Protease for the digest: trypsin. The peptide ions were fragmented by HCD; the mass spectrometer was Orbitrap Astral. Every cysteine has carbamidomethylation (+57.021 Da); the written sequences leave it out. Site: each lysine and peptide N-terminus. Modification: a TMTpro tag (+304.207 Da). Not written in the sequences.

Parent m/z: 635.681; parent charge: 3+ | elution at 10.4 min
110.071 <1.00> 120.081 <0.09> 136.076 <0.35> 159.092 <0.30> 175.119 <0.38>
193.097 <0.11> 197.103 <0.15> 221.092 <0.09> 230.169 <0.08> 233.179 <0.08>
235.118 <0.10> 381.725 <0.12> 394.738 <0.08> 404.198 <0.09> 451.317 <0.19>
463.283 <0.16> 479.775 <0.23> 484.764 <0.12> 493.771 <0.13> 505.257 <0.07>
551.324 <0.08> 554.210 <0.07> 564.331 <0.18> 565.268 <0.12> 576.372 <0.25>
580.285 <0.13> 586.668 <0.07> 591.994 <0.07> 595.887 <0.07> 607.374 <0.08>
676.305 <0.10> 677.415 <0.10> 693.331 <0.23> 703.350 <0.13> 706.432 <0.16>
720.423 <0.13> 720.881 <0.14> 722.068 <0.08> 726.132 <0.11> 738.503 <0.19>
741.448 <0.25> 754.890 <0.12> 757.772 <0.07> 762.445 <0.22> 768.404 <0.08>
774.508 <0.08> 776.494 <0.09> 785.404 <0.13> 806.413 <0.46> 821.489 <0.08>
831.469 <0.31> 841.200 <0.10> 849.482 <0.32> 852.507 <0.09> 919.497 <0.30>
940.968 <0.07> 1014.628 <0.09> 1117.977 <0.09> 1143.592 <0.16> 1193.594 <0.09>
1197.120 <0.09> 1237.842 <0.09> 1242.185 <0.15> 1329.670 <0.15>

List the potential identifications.
SALWSHLIQFQDR (confidence 99%)

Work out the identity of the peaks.
y1 175.12
y4 565.27
y5 693.33
y6 806.41
y7 919.50
y9 1143.59
y10 1329.67
b2 463.28
b3 576.37
b4 762.45
b5 849.48
b6++ 493.77
y5-NH3 676.31
b5-H2O 831.47
b6-H2O++ 484.76
a5 821.49
imm(H) 110.07
imm(F) 120.08
imm(W) 159.09

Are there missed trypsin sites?
Missed cleavages: none.

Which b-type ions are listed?
b2, b3, b4, b5 and b6.

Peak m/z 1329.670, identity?
What appears at m/z 1329.670 is y10, namely the last 10 residues (WSHLIQFQDR), charge 1+.

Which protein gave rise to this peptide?
DENN domain-containing protein 5B (DENND5B, Q6ZUT9), residues 800 to 812.